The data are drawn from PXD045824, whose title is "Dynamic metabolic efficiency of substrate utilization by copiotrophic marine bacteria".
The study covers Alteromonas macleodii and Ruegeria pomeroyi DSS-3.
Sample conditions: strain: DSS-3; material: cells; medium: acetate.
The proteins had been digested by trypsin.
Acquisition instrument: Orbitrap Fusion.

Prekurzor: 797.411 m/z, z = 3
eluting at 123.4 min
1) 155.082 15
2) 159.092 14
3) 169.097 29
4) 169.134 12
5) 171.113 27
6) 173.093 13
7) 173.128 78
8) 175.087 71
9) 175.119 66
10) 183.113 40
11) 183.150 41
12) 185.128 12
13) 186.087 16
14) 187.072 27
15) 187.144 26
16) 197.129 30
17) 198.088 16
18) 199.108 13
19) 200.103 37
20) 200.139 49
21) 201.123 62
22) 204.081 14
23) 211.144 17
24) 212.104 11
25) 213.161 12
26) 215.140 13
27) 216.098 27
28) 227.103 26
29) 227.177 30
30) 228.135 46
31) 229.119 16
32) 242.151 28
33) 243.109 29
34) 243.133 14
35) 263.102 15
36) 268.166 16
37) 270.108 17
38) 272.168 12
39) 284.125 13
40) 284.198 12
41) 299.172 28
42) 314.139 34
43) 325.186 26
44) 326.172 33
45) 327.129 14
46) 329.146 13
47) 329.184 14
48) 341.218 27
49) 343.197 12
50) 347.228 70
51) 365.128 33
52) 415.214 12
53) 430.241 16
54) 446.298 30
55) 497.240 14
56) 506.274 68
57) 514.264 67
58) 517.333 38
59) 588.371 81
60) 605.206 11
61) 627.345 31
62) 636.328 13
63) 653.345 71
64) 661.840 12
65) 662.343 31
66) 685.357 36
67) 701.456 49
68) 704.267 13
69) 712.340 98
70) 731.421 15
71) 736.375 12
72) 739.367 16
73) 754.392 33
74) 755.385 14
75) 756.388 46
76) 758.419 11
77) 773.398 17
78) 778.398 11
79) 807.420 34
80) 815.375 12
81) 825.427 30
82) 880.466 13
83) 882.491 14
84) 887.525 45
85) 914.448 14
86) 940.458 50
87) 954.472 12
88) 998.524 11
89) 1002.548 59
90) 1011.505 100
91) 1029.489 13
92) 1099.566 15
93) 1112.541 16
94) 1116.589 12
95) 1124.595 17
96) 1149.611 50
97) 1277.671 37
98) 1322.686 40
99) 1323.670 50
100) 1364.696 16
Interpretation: SLQNALEAQASGAFDGEIAAVTVK (very strong)
PTMs: none; Theoretical neutral mass: 2389.2125 Da; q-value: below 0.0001; Protein's organism: Ruegeria pomeroyi; Residues whose order the peaks leave open: S1-L2, N4-A5, A8-A10, G12-A13, G16-E17, T22-K24
Peak assignments:
347.23,y3
446.30,y4
517.33,y5
588.37,y6
701.46,y7
887.53,y9
1002.55,y10
1149.61,y11
1277.67,y13
1364.70,y14
201.12,b2
329.18,b3
514.26,b5
627.35,b6
756.39,b7
215.14,y4-NH3++
773.40,y16-H2O++
183.11,b2-H2O
497.24,b5-NH3
739.37,b7-NH3
173.13,a2
198.09,int ASG-H2O
216.10,int ASG
242.15,int AAV
299.17,int NAL
329.15,int EAQ
343.20,int AAVT